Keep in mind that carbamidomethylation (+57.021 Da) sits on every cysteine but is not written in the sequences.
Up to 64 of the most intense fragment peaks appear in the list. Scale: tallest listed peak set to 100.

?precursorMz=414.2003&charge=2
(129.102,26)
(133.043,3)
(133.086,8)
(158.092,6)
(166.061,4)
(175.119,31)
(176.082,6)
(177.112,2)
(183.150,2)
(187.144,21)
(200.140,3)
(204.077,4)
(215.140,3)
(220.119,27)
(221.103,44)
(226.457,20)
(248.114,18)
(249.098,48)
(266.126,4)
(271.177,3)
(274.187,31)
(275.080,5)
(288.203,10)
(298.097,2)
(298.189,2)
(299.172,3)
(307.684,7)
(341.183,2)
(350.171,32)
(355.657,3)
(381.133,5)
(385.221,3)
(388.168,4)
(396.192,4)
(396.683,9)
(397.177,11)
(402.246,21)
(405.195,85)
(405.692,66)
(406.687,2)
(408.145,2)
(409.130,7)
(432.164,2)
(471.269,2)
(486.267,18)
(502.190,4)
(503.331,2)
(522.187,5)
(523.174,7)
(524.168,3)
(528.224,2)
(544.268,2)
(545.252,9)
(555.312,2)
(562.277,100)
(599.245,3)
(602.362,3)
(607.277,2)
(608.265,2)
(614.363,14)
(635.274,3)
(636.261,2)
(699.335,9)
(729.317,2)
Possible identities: {"QHVAGCR": 0.55}
Explained peaks:
133.043	imm(C(cam))
158.092	y1-NH3
175.119	y1
248.114	b2-H2O
249.098	b2-NH3
266.126	b2
350.171	y6 2+
388.168	int(VAGC)
405.195	parent-H2O 2+
405.692	parent-NH3 2+
545.252	y5-NH3
562.277	y5
635.274	b6-H2O
636.261	b6-NH3
699.335	y6

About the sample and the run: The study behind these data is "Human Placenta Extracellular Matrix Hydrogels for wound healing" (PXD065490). Species: Homo sapiens. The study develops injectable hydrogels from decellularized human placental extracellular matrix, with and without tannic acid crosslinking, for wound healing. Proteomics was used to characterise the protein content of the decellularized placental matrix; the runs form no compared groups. Sample conditions: material: decellularized placental extracellular matrix. The enzyme used for digestion was trypsin. The mass spectrometer used for acquisition was Orbitrap Exploris 480.